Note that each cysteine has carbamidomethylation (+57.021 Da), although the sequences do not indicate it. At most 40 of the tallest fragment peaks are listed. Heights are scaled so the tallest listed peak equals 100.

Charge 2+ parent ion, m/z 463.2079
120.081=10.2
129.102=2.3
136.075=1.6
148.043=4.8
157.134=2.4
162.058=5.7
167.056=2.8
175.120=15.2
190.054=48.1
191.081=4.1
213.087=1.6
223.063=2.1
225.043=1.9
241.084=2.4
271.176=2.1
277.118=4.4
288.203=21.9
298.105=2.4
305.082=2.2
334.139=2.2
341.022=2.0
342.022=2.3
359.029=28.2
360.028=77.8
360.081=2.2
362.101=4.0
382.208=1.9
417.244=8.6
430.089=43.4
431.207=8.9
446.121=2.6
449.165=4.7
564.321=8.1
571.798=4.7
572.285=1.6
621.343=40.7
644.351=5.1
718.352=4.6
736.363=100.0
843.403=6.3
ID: (+42.01)-M(+15.99)DGFEIR, near certain
Modified residues: acetylation on the N-terminus and oxidation on M1; Theoretical neutral mass: 924.4011 Da; Bond coverage: 6 of 6; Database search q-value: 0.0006; Species: Trichoplusia ni; Order not fixed by the main ion series: none
Peak labels: 120.081 immonium F; 162.058 a1; 175.120 y1; 190.054 b1; 241.084 b2-CH4SO; 271.176 y2-NH3; 277.118 int FE; 288.203 y2; 298.105 b3-CH4SO; 305.082 b2; 334.139 int GFE; 362.101 b3; 417.244 y3; 431.207 prec-CH4SO^2; 449.165 int DGFE; 564.321 y4; 621.343 y5; 718.352 y6-H2O; 736.363 y6

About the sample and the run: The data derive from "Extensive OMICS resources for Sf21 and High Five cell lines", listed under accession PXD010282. Organisms in this study: Spodoptera frugiperda and Trichoplusia ni. Experimental condition: strain: High Five; material: cells; extract: tryptic peptides, high pH reversed-phase prefractionated; method: MaxQuant Andromeda peak list, HCD FTMS. Enzymatic digestion was performed using trypsin. Fragment m/z values are singly charged equivalents where a charge could be assigned, and as recorded otherwise.